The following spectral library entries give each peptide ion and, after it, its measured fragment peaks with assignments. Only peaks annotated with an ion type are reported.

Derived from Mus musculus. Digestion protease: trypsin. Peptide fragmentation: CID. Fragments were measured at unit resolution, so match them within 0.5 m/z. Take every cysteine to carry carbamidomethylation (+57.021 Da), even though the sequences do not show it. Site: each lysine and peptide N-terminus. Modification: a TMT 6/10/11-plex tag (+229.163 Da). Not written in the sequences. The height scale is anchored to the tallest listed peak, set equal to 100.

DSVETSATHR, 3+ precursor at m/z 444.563
286.2 6 y5^2
336.7 17 y6^2
413.3 17 y3
414.4 5 y3 iso1
415.9 16 b6-H2O^2
438.7 100 parent-H2O^3
484.2 13 y4
531.2 15 b3
532.1 4 b3 iso1
571.2 15 y5
572.4 4 y5 iso1
579.8 14 b9^2
660.2 20 b4
661.3 5 b4 iso1
672.2 10 y6
673.3 2 y6 iso1
761.2 3 b5
762.1 1 b5 iso1
Estimated probability: 99%